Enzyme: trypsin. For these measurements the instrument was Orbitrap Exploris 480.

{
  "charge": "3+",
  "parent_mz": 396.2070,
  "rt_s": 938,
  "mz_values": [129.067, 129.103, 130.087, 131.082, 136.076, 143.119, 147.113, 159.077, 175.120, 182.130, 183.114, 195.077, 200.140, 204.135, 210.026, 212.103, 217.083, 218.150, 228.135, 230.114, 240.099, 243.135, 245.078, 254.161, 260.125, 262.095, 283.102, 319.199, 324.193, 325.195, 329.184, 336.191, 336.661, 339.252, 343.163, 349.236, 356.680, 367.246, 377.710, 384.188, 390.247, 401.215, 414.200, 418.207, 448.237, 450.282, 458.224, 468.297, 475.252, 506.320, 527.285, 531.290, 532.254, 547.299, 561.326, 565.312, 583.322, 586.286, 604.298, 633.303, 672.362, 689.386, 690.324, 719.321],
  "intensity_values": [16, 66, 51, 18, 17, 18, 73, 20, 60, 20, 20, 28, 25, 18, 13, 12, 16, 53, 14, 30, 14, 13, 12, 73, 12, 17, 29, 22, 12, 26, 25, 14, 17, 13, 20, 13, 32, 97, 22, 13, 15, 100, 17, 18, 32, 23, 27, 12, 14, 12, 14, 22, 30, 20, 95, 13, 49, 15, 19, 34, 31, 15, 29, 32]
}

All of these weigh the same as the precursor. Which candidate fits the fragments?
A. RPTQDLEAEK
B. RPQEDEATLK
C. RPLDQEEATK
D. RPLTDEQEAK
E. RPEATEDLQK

Choose D, RPLTDEQEAK. Matching b and y ions: 2 for A, 3 for B, 5 for C, 9 for D and 2 for E.

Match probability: 0.99
Fragment ions: {"y1": 147.113, "y2": 218.150, "y4": 475.252, "y5": 604.298, "y6": 719.321, "b2": 254.161, "b3": 367.246, "b4": 468.297, "b5": 583.322, "y1-18": 129.103, "y1-17": 130.087, "y2-18": 200.140, "y3-18": 329.184, "y4-17": 458.224, "y5-18": 586.286, "b3-18": 349.236, "b3-18^2": 175.120, "b4-18": 450.282, "b5-18": 565.312, "a3": 339.252}